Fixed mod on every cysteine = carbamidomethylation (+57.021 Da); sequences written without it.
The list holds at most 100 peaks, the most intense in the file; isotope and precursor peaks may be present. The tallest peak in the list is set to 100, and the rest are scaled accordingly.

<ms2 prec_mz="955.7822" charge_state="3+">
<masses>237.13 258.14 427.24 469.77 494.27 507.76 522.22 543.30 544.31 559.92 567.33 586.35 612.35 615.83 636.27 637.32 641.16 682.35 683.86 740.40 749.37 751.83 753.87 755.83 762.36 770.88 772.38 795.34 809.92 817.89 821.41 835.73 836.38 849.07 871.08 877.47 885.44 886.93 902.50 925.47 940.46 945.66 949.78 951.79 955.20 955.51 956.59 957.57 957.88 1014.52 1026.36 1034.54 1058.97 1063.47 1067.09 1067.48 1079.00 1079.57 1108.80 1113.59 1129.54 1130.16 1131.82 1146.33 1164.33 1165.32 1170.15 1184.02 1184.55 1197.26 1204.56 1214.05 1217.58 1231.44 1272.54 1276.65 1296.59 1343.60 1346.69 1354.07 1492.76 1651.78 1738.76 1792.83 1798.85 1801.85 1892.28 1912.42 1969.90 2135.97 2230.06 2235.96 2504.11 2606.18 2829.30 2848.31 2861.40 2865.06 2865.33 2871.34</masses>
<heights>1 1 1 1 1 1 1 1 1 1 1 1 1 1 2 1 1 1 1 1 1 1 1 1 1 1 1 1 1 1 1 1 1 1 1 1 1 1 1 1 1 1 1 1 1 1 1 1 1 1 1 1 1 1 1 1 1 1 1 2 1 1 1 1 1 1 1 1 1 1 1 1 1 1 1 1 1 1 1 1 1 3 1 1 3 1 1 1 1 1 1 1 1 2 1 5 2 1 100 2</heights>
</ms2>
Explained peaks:
| m/z | ion |
|---|---|
| 636.27 | y5 |
| 1067.48 | y9 |
| 795.34 | y13^2 |
| 1063.47 | y17^2 |
| 612.35 | b5 |
| 740.40 | b6 |
| 1014.52 | b8 |
| 507.76 | b8^2 |
| 1113.59 | b9 |
| 1276.65 | b10 |
| 682.35 | b11^2 |
| 762.36 | b12^2 |
| 1651.78 | b13 |
| 1798.85 | b14 |
| 1969.90 | b16 |
| 2230.06 | b18 |
| 2504.11 | b20 |
| 258.14 | y2-NH3 |
| 2235.96 | y18-H2O |
| 949.78 | prec-H2O^3 |
| 2865.33 | prec |
Top candidate: FLTHIQHHVYSCQFGNFLCNSQK
Confidence: weak, 60%
Observed mass: 2864.325 Da

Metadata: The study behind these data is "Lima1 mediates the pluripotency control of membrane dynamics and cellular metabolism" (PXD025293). Taxon: Mus musculus. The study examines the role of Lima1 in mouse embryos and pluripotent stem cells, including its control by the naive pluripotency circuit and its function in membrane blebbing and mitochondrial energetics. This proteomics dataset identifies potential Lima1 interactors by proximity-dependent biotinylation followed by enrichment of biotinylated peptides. Recorded for this sample: treatment: proximity-dependent biotinylation of Lima1 interactors; extract: anti-biotin antibody enrichment of biotinylated peptides. Peptides were generated by digestion with trypsin. Instrument for these spectra: timsTOF Pro. Note that fragments of known charge are reported as if singly charged.